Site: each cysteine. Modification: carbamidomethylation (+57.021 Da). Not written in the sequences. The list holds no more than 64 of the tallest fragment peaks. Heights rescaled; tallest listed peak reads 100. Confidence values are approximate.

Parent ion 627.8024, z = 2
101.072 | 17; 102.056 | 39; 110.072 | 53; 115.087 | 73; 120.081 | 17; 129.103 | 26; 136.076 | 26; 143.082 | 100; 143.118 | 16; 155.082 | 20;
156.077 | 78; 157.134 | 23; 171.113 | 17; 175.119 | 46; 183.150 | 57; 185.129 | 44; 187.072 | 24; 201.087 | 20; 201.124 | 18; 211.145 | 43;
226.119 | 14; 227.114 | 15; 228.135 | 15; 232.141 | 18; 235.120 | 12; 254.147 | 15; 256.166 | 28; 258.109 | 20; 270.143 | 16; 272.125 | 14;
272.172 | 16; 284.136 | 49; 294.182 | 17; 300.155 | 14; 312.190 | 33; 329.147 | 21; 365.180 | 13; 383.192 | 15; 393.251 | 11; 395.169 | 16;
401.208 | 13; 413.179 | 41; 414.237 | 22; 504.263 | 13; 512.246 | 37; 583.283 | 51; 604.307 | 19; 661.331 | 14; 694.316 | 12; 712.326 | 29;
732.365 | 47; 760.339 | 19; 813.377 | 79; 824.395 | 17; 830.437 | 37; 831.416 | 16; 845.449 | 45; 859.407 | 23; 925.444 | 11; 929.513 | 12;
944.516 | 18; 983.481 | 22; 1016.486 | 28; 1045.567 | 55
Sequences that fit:
- AAEGLTEAVEGAH, very high, 99%
Theoretical neutral mass: 1253.5888 Da; Cleavages seen: 11 of 12; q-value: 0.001; Protein: UDP-glucose 6-dehydrogenase (ywqF1, A0ABY3Z2H8); Species: Streptomyces rimosus; Neutral mass: 1253.590 Da; Cleavage: one end was not made by the enzyme; Order not fixed by the main ion series: none
Assigned peaks:
- b2, 143.08
- y8, 813.38
- y1, 156.08
- a2, 115.09
- Imm-H, 110.07
- y6, 583.28
- y3, 284.14
- y4, 413.18
- Imm-E, 102.06
- y5, 512.25
- y7, 712.33
- y10, 983.48
- b4, 329.15
- internal-AEG, 258.11
- y4-H2O, 395.17
- y2, 227.11
- b3, 272.13
- internal-EGL, 300.16
- y7-H2O, 694.32

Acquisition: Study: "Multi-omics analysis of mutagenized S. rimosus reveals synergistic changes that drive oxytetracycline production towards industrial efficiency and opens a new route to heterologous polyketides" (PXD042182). Derived from Streptomyces rimosus subsp. rimosus. Sample details: material: cells. Enzyme: trypsin. Acquired on Q Exactive HF. These are deconvoluted peaks, so an ion of higher charge, the precursor included, can appear at its 1+ m/z.